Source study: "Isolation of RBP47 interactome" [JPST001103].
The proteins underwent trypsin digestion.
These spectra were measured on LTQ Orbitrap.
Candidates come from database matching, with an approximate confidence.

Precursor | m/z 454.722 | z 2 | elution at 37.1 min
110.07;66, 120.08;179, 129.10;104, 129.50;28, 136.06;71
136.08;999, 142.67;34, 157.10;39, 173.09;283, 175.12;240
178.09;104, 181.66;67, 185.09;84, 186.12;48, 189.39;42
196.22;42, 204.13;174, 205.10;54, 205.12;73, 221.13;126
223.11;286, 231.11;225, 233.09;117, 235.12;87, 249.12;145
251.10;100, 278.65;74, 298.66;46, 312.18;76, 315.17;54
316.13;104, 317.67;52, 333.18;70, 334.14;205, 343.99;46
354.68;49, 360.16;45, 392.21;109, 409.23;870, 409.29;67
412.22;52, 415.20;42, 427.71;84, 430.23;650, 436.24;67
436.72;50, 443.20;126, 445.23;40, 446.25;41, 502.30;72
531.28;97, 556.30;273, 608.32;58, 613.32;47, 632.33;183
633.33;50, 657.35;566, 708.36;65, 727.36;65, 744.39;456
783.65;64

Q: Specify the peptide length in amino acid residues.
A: Number of residues: 8.

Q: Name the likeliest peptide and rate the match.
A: EFTTPEGK
Assignment confidence: 0.98

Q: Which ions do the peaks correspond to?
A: 120.08 = immonium F, 129.10 = y1-H2O, 186.12 = y2-H2O, 204.13 = y2, 249.12 = a2, 315.17 = y3-H2O, 333.18 = y3, 360.16 = b3-H2O, 412.22 = y4-H2O, 430.23 = y4, 531.28 = y5, 632.33 = y6
Probably co-isolated: YSTFPHR/2 at m/z 454.22, with 175.12 = y1, 251.10 = b2, 312.18 = y2, 409.23 = y3, 556.30 = y4, 657.35 = y5, 744.39 = y6